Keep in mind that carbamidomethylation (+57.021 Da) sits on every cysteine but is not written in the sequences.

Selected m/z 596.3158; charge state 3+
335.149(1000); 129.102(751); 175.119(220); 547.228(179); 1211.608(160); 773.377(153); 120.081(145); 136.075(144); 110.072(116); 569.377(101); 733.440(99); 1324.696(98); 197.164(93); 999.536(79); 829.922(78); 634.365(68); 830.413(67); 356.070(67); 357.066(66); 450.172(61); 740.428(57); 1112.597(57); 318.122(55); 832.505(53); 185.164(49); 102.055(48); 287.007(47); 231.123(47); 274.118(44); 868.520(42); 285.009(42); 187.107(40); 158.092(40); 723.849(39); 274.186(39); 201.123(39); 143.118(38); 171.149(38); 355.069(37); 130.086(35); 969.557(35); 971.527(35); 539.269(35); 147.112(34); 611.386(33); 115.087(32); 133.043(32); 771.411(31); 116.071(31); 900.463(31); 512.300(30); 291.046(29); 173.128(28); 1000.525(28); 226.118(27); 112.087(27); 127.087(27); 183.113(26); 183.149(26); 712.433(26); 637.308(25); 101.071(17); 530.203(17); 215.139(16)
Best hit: KIVLRLECVEPN(deam)CR (prob. 0.99)
Modifications: deamidation on N12 | Formula: C75H131N23O23S2 | Matched intensity: 38% | Cleavages seen: 7 of 13 | Order not shown by the fragments: L4-E10
Fragment annotation: y1 = 175.119 | y2 = 335.149 | y3 = 450.172 | y4 = 547.228 | y4^2 = 274.118 | y11^2 = 723.849 | y12^2 = 773.377 | y13^2 = 829.922 | y1-NH3 = 158.092 | y2-NH3 = 318.122 | y4-NH3 = 530.203 | imm(E) = 102.055 | imm(R-NH3) = 112.087 | imm(C(cam)) = 133.043

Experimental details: Sample source (organism): Homo sapiens. The sample: material: primary fibroblasts; treatment: untreated control; extract: nuclear protein fraction; method: LC-MS/MS Q Exactive, data-dependent, label-free. Proteins were proteolysed with trypsin. Precursor fragmentation: HCD.